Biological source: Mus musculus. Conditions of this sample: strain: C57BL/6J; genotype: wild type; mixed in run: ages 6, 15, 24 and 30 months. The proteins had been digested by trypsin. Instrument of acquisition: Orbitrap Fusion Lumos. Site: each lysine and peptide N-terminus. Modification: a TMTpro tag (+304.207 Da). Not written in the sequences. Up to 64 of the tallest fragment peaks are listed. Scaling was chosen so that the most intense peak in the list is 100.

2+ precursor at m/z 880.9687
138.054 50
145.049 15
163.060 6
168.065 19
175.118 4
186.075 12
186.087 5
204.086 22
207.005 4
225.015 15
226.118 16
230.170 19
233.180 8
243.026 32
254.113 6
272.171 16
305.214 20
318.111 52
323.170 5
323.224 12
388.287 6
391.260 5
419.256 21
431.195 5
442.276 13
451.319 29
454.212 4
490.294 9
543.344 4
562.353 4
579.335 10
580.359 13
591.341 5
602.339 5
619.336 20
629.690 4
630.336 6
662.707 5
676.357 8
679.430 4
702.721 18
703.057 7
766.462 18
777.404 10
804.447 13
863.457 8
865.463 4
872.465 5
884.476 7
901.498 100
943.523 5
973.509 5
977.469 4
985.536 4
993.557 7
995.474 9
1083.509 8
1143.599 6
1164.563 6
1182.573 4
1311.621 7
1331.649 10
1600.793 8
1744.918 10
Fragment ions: 451.319 is y1, 580.359 is y2, 679.430 is y3, 766.462 is y4, 419.256 is b1, 490.294 is b2, 619.336 is b3, 676.357 is b4, 777.404 is b5, 995.474 is b6, 562.353 is y2-H2O, 977.469 is b6-H2O, 391.260 is a1, 591.341 is a3, 305.214 is cleaved tag
Putative IDs: {"NAEGTW[+31.9898]SVEK": "90%"}
Modified residues: dioxidation on W6
Elemental formula: C64[13C]14H123N15[15N]4O26
Backbone bonds with an ion: 9 of 9
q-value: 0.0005
Neutral mass: 1759.923 Da